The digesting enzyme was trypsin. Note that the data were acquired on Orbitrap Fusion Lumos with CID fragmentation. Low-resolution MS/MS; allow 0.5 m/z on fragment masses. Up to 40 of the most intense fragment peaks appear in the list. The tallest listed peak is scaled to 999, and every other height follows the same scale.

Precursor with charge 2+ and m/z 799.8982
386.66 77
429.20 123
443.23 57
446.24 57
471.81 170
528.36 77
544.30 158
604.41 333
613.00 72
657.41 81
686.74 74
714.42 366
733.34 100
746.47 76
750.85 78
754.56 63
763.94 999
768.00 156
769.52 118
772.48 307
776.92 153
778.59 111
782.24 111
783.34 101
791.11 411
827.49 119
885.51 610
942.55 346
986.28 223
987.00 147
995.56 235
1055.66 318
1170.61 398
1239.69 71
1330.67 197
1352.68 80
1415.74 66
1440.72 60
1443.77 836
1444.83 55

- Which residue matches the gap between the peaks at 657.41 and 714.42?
  That is a gap of 57.01, so it matches glycine (G) (residue mass 57.02).

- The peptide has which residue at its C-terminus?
  The residue is histidine (H).

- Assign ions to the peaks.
  429.20  y3
544.30  y4
657.41  y5
714.42  y6
827.49  y7
995.56  y9
604.41  b3
772.48  b5
885.51  b6
942.55  b7
1055.66  b8
1170.61  b9
1330.67  b10
1443.77  b11
754.56  b5-H2O
1415.74  a11
791.11  precursor-H2O^2
1444.83  b11 M+1

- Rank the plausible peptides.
  - [TMT6plex]-EMNPALGIDC[Carbamidomethyl]LH, 99%